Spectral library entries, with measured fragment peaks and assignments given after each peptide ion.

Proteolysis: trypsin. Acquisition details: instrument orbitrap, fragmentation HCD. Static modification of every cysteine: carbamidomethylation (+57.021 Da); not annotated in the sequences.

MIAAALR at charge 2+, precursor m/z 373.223
104.053, 39 = immonium M
112.087, 2 = immonium R-NH3
114.073, 6
115.087, 3 = internal-AA-CO
116.070, 3
129.054, 4
132.047, 2
143.081, 6 = internal-AA
143.118, 3
147.065, 4
156.113, 3
157.133, 5 = internal-IA-CO
158.092, 6 = y1-NH3
169.133, 3
172.115, 50
175.119, 22 = y1
185.128, 5 = internal-IA
214.118, 12 = internal-AAA
217.137, 100 = a2
245.131, 9 = b2
256.165, 2 = internal-IAA
271.176, 10 = y2-NH3
285.009, 5
287.007, 16
288.202, 2 = y2
299.208, 3
301.060, 2
303.020, 2
305.018, 3
327.202, 4 = internal-IAAA
342.213, 6 = y3-NH3
355.069, 7
357.067, 18
359.239, 5 = y3
375.078, 2
413.250, 2 = y4-NH3
430.276, 16 = y4
484.288, 3 = y5-NH3
501.314, 92 = y5
614.398, 18 = y6
Chance of being right: 99%

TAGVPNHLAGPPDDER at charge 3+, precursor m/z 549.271
129.103, 100
133.061, 31
136.076, 33
141.103, 23
145.097, 93 = a2
173.092, 59 = b2
173.129, 24
175.119, 25 = y1
183.114, 25
209.092, 23
221.085, 57
226.465, 54
230.114, 55 = b3
239.096, 61
295.105, 39
299.063, 43
369.120, 41
406.718, 81
441.222, 22
453.666, 27
475.665, 34
497.666, 51
498.160, 90
512.670, 62
518.243, 27
528.181, 39
534.680, 30
540.246, 36
553.764, 25 = y10 2+
644.337, 66
650.799, 38 = y12-NH3 2+
659.311, 51 = y12 2+
715.382, 27
728.319, 31 = y6
785.339, 44 = y7
812.431, 88
856.379, 58 = y8
899.459, 64
969.468, 26 = y9
986.491, 52
Chance of being right: 99%

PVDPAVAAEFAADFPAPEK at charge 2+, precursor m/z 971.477
120.081, 20 = immonium F
129.102, 20 = y1-H2O
136.075, 24
147.113, 27 = y1
169.097, 27 = internal-PA
169.133, 53 = a2
197.129, 35 = b2
226.459, 62
227.103, 23 = internal-PE
268.166, 30 = internal-PAV
284.124, 32 = internal-DPA
312.156, 100 = b3
339.202, 17 = internal-PAVA
373.210, 52 = y3
383.195, 21 = internal-VDPA
454.230, 17
480.244, 47 = b5
533.201, 15
541.302, 58 = y5
579.314, 34 = b6
650.343, 18 = b7
677.374, 20
688.365, 44 = y6
803.392, 19 = y7
825.458, 17
826.446, 17
927.449, 23 = y9-H2O
938.444, 18
945.477, 17 = y9
1092.526, 40 = y10
1093.556, 21
1221.564, 35 = y11
1222.582, 34
1292.608, 43 = y12
1293.612, 52 = y12 isotope
1363.667, 76 = y13
1462.735, 20 = y14
1630.787, 42 = y16
1631.803, 50 = y16 isotope
1746.805, 22
Chance of being right: 99%

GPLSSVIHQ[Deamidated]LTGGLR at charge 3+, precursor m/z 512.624
102.173, 7
110.071, 16 = immonium H
127.086, 76 = a2
133.085, 100
135.080, 7
142.123, 8
155.081, 78 = b2
177.112, 49
183.148, 11
256.128, 13
402.243, 9 = y4
415.252, 99
441.741, 28 = y8 2+
498.287, 9 = y9 2+
616.368, 14 = y6
634.842, 11 = y12 2+
745.412, 28 = y7
746.426, 9
882.471, 32 = y8
995.541, 11 = y9
Chance of being right: 99%

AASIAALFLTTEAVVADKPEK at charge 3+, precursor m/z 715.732
120.081, 97 = immonium F
130.065, 24
143.082, 34 = b2
159.091, 81
173.128, 25
185.056, 24
201.123, 17
212.103, 23 = b3-H2O
226.461, 27
227.102, 38
230.114, 29 = b3
272.167, 19
325.187, 20 = b4-H2O
326.169, 21
343.198, 20 = b4
454.234, 18
469.740, 23
501.299, 23 = y4
556.218, 17
633.337, 27
687.374, 22 = y6
690.855, 20
700.370, 32
739.356, 22
748.360, 100
774.420, 36 = y14 2+
786.436, 31 = y7
797.893, 74
801.423, 55
866.472, 19 = y16 2+
871.427, 61
885.497, 19 = y8
902.000, 37 = y17 2+
938.479, 64
956.539, 25 = y9
1037.539, 24
1166.583, 25
1186.631, 28 = y11
1287.673, 47 = y12
1400.769, 20 = y13
Chance of being right: 99%